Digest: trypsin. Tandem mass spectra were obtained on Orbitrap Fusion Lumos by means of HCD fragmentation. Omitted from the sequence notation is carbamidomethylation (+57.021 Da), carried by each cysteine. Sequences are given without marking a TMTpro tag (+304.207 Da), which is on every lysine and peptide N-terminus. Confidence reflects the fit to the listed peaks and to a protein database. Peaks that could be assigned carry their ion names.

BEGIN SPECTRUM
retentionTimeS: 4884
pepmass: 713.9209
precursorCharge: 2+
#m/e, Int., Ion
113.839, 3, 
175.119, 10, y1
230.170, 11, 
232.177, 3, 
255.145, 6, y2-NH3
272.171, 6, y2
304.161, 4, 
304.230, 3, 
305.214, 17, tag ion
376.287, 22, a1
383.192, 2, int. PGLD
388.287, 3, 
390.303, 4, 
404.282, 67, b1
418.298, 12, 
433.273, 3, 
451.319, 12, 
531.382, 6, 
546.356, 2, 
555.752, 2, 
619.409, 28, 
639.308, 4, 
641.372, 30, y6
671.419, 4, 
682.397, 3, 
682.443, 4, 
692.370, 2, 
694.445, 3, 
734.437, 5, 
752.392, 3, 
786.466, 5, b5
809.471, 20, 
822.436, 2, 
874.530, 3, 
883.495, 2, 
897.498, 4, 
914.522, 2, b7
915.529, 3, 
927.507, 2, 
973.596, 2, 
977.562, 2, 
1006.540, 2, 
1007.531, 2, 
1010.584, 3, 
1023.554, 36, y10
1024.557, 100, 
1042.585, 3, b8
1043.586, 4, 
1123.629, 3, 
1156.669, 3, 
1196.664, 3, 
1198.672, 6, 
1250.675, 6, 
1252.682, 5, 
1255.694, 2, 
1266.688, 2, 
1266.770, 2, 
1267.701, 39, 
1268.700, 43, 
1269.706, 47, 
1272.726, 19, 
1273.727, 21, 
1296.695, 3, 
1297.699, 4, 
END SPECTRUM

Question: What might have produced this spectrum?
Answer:
1. VPGLDGAQIPR (very strong, 99%)

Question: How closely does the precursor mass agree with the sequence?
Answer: The error is +0.6 ppm, given a calculated m/z of 713.9205.

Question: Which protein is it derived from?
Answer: Fatty acid synthase (FASN, P49327), residues 1161 to 1171.

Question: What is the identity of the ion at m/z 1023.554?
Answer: The ion y10 gives the peak at m/z 1023.554; it corresponds to the last 10 residues (PGLDGAQIPR), charge 1+.

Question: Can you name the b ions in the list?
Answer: b1, b5, b7 and b8.